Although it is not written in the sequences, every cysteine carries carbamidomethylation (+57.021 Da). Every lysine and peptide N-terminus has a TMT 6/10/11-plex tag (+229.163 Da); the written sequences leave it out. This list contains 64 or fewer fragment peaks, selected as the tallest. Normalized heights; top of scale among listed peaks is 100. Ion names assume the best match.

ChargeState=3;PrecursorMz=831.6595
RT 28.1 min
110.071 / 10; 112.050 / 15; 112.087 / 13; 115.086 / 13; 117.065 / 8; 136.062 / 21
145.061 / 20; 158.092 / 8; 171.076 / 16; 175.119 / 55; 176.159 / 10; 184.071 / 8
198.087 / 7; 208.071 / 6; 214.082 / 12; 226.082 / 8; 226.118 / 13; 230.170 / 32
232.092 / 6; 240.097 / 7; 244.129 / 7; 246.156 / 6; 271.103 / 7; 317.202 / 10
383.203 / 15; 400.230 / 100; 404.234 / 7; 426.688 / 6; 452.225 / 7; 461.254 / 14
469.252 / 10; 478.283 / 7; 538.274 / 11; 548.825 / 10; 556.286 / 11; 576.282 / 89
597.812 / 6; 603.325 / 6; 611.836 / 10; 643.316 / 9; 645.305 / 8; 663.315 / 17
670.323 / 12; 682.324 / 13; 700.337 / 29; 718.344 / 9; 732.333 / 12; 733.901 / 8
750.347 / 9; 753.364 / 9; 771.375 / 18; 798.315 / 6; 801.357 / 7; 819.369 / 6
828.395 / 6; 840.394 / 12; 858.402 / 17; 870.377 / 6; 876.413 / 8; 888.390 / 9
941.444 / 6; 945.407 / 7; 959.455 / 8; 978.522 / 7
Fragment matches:
400.23 → y4
576.28 → b4
175.12 → y1
230.17 → cleaved tag
700.34 → y8-H3PO4
145.06 → SG internal
771.38 → y9-H3PO4
858.40 → y10-H3PO4
383.20 → y4-NH3
461.25 → b3
226.12 → PGA internal
112.09 → Imm-R-NH3
214.08 → SSG-H2O internal
732.33 → b6-H3PO4
556.29 → y6-H2O
317.20 → b1
469.25 → y5-H2O
643.32 → y7-H3PO4
117.07 → SG-CO internal
959.46 → y11-H3PO4
645.31 → b5-H3PO4
158.09 → y1-NH3
404.23 → b2
232.09 → SSG internal
798.32 → y8
819.37 → b7-H3PO4
246.16 → y2
Putative IDs:
1. SSGN(+0.98)S(+79.97)SSSGSGSGSTSAGS(+79.97)SSPGAR, probability 85%
Modifications: deamidation on N4, phosphorylation on S5 and phosphorylation on S19
Molecular formula: C84[13C]4H148N29[15N]O50P2
Precursor mass error: +1.1 ppm
Matched intensity: 61%
From protein: Aspartyl/asparaginyl beta-hydroxylase (ASPH, Q12797)
Position in protein: 9-33
Protein's organism: Homo sapiens
Observed mass: 2491.957 Da
Order not fixed by the main ion series: S5-A17, G18-S21, P22-G23

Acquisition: The analysed material came from Homo sapiens. Experimental condition: strain: KKU-100; material: biliary tract cancer cells; extract: IMAC phosphopeptide enrichment. Proteins were proteolysed with trypsin. MS/MS acquired on Q Exactive.